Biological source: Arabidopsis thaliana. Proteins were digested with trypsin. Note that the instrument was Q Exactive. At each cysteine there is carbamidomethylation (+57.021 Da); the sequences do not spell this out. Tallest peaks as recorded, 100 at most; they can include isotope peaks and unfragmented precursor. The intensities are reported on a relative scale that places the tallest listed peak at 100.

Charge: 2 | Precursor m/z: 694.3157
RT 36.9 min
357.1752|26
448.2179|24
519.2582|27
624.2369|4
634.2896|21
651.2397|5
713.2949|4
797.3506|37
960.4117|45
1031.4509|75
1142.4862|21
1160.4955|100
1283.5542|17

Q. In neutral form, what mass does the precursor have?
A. Multiplying (m/z − 1.00728) by 2 gives a neutral mass of 1386.617 Da.

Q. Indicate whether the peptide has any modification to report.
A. No, none to report.

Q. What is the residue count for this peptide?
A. Number of residues: 11.

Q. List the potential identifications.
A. NLEAYYDAWDK, firm

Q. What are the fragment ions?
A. 448.2179 [y3]; 519.2582 [y4]; 634.2896 [y5]; 797.3506 [y6]; 960.4117 [y7]; 1031.4509 [y8]; 1160.4955 [y9]; 357.1752 [b3]; 1142.4862 [y9-H2O]

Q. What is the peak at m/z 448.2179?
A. m/z: 448.2179 | Ion: y3 | Description: the last 3 residues (WDK), charge 1+